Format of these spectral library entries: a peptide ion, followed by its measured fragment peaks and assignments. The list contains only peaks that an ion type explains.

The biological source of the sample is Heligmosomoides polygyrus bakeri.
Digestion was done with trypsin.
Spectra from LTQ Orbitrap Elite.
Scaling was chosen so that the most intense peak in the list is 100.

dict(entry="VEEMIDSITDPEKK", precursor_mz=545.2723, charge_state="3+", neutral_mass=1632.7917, mz_array=np.array([102.054,147.112,201.122,229.116,275.203,358.162,372.121,390.133,501.296,573.307,694.342,703.348,717.378,758.868,767.868,917.496,1032.522,1145.603]), intensity_array=np.array([26,54,92,82,27,20,21,19,100,23,28,38,63,24,42,33,70,27]), ion=["immonium E","y1","a2","b2","y2","b3","internal-EEM-H2O","internal-EEM","y4","y10^2","y12-H2O^2","y12^2","y6","y13-H2O^2","y13^2","y8","y9","y10"])
Confidence in the match: 0.99

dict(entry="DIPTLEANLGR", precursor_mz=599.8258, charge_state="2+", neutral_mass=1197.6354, mz_array=np.array([102.054,171.112,175.117,181.097,199.109,201.122,215.138,229.118,232.140,345.226,441.232,459.267,476.763,485.770,530.306,659.348,772.431,873.479,970.532]), intensity_array=np.array([3,10,13,7,20,42,10,6,2,3,6,6,7,100,16,30,41,34,44]), ion=["immonium E","internal-LG","y1","internal-PT-H2O","internal-PT","a2","internal-TL","b2","y2","y3","internal-PTLE","y4","y9-H2O^2","y9^2","y5","y6","y7","y8","y9"])
Confidence in the match: 0.99

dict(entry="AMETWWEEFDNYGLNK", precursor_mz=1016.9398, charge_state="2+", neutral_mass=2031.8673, mz_array=np.array([147.112,159.091,175.089,203.086,213.088,231.099,288.134,316.127,332.128,362.138,399.167,405.180,415.165,417.178,431.259,433.175,445.170,502.209,591.261,594.326,601.245,603.253,619.256,708.369,777.341,787.323,800.857,805.331,823.397,934.373,970.464,1007.929,1063.424,1081.489,1099.506,1210.532,1228.549,1397.605,1414.629,1600.708,1701.753]), intensity_array=np.array([6,26,45,54,12,12,18,5,31,9,9,4,30,7,41,37,4,5,22,19,36,6,15,23,5,6,4,10,24,5,35,4,3,6,45,12,76,9,100,25,10]), ion=["y1","immonium W","a2","b2","internal-ET-H2O","internal-ET","internal-TW","internal-WE","b3","internal-MET","internal-ETW-H2O","a4","b4-H2O","internal-ETW","y4","b4","internal-WEE","internal-WWE","a5","y5","b5-H2O","internal-ETWW","b5","y6","a6","b6-H2O","y12^2","b6","y7","b7","y8","precursor-H2O^2","b8","y9-H2O","y9","y10-H2O","y10","y11-NH3","y11","y12","y13"])
Confidence in the match: 0.99

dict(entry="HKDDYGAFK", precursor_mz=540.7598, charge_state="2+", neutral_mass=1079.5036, mz_array=np.array([110.070,120.080,129.101,130.084,136.078,147.112,248.150,266.161,276.168,294.181,363.177,365.219,407.156,422.240,451.146,458.701,463.718,467.707,472.230,478.206,496.216,531.756,585.304,659.278,700.331,716.300,759.344,787.338,797.346,815.358,906.412,916.394,925.441,934.406,943.452]), intensity_array=np.array([100,25,55,19,4,42,13,32,8,43,3,7,1,9,4,3,5,4,21,2,19,24,30,5,10,8,8,49,9,75,9,4,3,28,62]), ion=["immonium H","immonium F","y1-H2O","y1-NH3","immonium Y","y1","b2-H2O","b2","y2-H2O","y2","b3-H2O","y3","internal-DYGA","y4","internal-DDYG","b8-H2O^2","y8-NH3^2","b8^2","y8^2","b4-H2O","b4","precursor-H2O^2","y5","b5","y6","b6","a7","b7","y7-H2O","y7","a8","b8-H2O","y8-H2O","b8","y8"])
Confidence in the match: 0.99

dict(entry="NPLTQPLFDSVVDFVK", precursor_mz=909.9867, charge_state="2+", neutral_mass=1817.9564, mz_array=np.array([101.070,120.080,147.112,187.109,195.076,197.129,212.102,215.138,230.113,246.180,297.191,308.159,325.186,339.203,393.249,398.240,408.222,426.234,440.248,473.239,508.277,536.280,554.293,607.344,633.341,793.444,852.962,900.975,1055.541,1168.615,1265.676,1376.706,1393.731,1494.779]), intensity_array=np.array([2,6,4,2,3,2,16,2,3,2,3,15,36,1,4,2,21,18,6,3,6,16,12,6,5,7,10,6,11,4,100,14,13,26]), ion=["immonium Q","immonium F","y1","internal-SV","b2-NH3","internal-LT-H2O","b2","internal-LT","internal-TQ","y2","a3","b3-NH3","b3","internal-QPL","y3","a4","b4-H2O","b4","internal-PLTQ","internal-PLFD","y4","b5-H2O","b5","y5","y11^2","y7","y15^2","precursor-H2O^2","y9","y10","y11","y12-NH3","y12","y13"])
Confidence in the match: 0.99